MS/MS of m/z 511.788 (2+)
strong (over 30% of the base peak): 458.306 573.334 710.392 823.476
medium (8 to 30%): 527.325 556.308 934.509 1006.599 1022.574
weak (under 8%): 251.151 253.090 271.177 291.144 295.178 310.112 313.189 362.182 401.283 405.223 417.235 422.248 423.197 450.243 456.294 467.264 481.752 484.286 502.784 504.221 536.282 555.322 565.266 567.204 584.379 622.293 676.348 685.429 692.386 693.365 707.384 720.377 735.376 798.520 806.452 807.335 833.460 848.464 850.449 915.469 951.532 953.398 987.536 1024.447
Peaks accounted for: 401.28: y3; 458.31: y4; 573.33: y5; 710.39: y6; 823.48: y7; 951.53: y8; 313.19: b3; 450.24: b4; 565.27: b5; 622.29: b6; 735.38: b7; 848.46: b8; 271.18: y2-NH3; 556.31: y5-NH3; 693.37: y6-NH3; 806.45: y7-NH3; 934.51: y8-NH3; 295.18: b3-H2O; 422.25: a4; 707.38: a7; 502.78: precursor-H2O^2; 1022.57: precursor; 251.15: internal IH; 253.09: internal HN[+0.9840]; 310.11: internal HN[+0.9840]G; 423.20: internal IHN[+0.9840]G
Top candidate: AQIHN[+0.9840]GILR
Conf.: 99%
Runners-up: none close
Modified residues: deamidation on N5 | Molecular formula: C44H75N15O13 | Calculated monoisotopic mass: 1021.5669 Da | Matched intensity: 81% | Source protein: Basement membrane-specific heparan sulfate proteoglycan core protein (Hspg2, Q05793) | Order not fixed by the main ion series: none

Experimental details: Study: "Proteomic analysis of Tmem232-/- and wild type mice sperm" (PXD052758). Derived from Mus musculus. The sample: material: sperm from caudal epididymis; time: 8 weeks old; multiplexed genotypes: Tmem232 knockout and wild type. Cleaved with trypsin. The instrument was timsTOF Pro. Multiply charged fragments may be listed at their singly charged m/z, since the data were charge-deconvoluted.